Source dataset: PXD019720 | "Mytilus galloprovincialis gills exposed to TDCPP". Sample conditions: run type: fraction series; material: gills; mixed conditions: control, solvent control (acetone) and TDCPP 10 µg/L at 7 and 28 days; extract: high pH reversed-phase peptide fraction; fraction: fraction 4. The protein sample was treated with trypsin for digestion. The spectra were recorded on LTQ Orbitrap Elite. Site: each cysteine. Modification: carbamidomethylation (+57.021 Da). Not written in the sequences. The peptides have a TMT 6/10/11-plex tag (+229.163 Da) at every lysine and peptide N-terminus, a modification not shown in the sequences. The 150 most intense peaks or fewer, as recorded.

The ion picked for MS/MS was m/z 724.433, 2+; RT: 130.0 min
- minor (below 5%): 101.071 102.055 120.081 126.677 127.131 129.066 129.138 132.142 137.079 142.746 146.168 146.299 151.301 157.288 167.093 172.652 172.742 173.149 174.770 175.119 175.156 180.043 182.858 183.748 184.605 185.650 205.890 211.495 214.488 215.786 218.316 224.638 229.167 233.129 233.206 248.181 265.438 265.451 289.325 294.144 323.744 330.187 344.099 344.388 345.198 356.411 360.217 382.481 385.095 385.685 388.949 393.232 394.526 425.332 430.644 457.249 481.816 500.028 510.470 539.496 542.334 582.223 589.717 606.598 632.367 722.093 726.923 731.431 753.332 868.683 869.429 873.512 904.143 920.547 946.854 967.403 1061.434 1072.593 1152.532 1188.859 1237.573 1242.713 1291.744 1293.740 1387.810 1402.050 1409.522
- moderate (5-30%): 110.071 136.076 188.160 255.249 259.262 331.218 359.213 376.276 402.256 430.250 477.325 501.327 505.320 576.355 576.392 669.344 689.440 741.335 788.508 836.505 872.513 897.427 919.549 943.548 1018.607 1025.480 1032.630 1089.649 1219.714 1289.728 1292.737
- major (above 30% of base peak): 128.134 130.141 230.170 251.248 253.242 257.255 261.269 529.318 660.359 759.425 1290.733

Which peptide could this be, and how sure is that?
EAVMVLAEK 99%

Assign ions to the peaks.
- 102.055: Imm-E
- 127.131: reporter
- 128.134: reporter
- 129.138: reporter
- 130.141: reporter
- 230.170: whole tag
- 330.187: int VMV
- 331.218: a1+
- 359.213: b1+
- 360.217: b1+ 13C
- 376.276: y1+
- 402.256: a2+
- 430.250: b2+
- 501.327: a3+
- 505.320: y2+
- 529.318: b3+
- 576.355: y3+
- 632.367: a4+
- 660.359: b4+
- 689.440: y4+
- 731.431: a5+
- 759.425: b5+
- 788.508: y5+
- 872.513: b6+
- 873.512: b6+ 13C
- 919.549: y6+
- 920.547: y6+ 13C
- 943.548: b7+
- 1072.593: b8+
- 1089.649: y8+

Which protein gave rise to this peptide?
Solute carrier family 35 (GDP-fucose transporter), member C1 (MGAL_10B078725, A0A8B6G6B3), residues 297 to 305.

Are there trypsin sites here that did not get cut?
No, none.